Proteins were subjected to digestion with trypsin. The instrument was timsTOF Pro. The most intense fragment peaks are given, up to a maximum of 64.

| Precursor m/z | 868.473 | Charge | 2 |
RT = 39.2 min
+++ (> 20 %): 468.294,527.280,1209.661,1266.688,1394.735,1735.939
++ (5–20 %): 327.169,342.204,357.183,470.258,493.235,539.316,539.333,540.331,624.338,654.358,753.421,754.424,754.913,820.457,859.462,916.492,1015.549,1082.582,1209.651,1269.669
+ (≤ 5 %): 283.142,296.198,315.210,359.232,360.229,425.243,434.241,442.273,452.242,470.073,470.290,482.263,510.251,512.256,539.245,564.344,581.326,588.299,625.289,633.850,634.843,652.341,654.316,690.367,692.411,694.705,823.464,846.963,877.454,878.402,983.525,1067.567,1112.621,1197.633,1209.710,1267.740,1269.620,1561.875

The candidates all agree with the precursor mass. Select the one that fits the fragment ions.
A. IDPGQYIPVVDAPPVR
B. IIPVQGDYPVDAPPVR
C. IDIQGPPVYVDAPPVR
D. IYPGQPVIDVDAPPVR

Selected: C, IDIQGPPVYVDAPPVR. Count the b and y ions that match: 8 for A, 7 for B, 20 for C and 7 for D.

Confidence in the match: 99%
Peak labels: internal QGP (283.142), b3 (342.204), b4-H2O (452.242), y4 (468.294), b4 (470.258), b5-NH3 (510.251), b5 (527.280), y5 (539.333), b6 (624.338), y12^2 (633.850), y6 (654.358), y7 (753.421), y14^2 (754.424), b8 (820.457), precursor-H2O^2 (859.462), y8 (916.492), b9 (983.525), y9 (1015.549), b10 (1082.582), y10 (1112.621), b11 (1197.633), y11 (1209.661), y12 (1266.688), y13 (1394.735), precursor (1735.939)